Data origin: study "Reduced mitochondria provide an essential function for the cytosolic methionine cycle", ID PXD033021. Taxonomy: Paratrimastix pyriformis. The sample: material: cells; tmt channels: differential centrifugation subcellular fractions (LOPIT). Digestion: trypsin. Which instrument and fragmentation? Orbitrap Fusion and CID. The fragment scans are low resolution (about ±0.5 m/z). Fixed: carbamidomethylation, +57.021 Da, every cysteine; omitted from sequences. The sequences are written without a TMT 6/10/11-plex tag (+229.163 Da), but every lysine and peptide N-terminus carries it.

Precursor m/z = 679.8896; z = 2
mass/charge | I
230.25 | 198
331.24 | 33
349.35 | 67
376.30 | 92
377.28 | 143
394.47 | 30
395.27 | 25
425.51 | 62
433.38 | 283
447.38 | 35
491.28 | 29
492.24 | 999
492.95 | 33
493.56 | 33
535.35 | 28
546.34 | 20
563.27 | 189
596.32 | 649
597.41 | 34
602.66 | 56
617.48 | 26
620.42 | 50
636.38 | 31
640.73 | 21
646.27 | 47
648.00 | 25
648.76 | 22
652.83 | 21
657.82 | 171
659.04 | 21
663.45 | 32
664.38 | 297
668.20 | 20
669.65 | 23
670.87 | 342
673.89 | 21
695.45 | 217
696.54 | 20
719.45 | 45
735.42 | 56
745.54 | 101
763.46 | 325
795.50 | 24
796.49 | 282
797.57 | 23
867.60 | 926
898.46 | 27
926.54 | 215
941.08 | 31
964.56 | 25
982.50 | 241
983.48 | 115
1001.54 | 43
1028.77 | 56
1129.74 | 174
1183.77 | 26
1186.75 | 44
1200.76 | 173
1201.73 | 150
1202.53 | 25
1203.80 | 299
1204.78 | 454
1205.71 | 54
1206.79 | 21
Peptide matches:
* FDATVYGK (0.99)
Calculated mass: 1357.7647 Da
Error: -0.1 ppm
Backbone bonds with an ion: 7 of 7
Explained peaks:
| m/z | ion |
|---|---|
| 349.35 | a1 |
| 376.30 | y1 |
| 377.28 | b1 |
| 433.38 | y2 |
| 492.24 | b2 |
| 535.35 | a3 |
| 546.34 | b3-17 |
| 563.27 | b3 |
| 596.32 | y3 |
| 597.41 | y3+i |
| 636.38 | a4 |
| 646.27 | b4-18 |
| 664.38 | b4 |
| 670.87 | precursor-18^2 |
| 695.45 | y4 |
| 696.54 | y4+i |
| 735.42 | a5 |
| 745.54 | b5-18 |
| 763.46 | b5 |
| 796.49 | y5 |
| 797.57 | y5+i |
| 867.60 | y6 |
| 926.54 | b6 |
| 964.56 | y7-18 |
| 982.50 | y7 |